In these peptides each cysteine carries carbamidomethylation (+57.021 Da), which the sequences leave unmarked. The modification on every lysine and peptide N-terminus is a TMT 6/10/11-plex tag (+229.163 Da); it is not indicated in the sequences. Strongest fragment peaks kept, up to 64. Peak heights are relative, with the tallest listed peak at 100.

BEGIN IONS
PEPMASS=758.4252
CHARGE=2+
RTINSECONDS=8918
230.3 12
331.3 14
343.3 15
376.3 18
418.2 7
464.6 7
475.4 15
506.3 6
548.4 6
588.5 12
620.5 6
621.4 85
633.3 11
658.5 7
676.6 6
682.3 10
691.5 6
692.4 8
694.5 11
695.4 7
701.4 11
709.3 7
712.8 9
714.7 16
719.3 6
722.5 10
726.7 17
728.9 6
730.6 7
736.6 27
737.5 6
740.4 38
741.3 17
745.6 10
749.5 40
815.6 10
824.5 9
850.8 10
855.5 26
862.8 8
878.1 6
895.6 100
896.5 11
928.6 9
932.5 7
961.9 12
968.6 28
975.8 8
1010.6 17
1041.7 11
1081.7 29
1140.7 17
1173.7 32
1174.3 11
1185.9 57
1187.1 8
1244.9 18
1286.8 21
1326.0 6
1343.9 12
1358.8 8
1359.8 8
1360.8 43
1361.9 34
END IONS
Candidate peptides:
- LYDAYIIYPR | 99%
Elemental formula: C71[13C]4H111N14[15N]O18; Theoretical neutral mass: 1514.8336 Da; Matched intensity: 40%; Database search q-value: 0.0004; Protein match: Interleukin-1 receptor-like 1 (Il1rl1, P14719); Position in protein: 381-390; Protein's organism: Mus musculus; Precursor neutral mass: 1514.836 Da
Explained peaks: y7 at 895.6; b3 at 621.4; prec-H2O++ at 749.5; y9 at 1173.7; b7 at 1081.7; b6 at 968.6; b5 at 855.5; y8 at 1010.6; b1 at 343.3; y5++ at 331.3; y7 M+1 at 896.5; y6 at 824.5; b4 at 692.4; y3-NH3 at 418.2; y4 at 548.4; b2 at 506.3

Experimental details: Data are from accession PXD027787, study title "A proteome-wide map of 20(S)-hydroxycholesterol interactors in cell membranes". Source species: Mus musculus. Conditions of this sample: strain: NIH3T3; material: cell lysate; extract: biotinylated 20(S)-hydroxycholesterol probe pulldown; method: TMT10plex labelling, real-time search. Cleaved with trypsin. Ion dissociation was performed by CID. Low-resolution MS/MS; allow 0.5 m/z on fragment masses.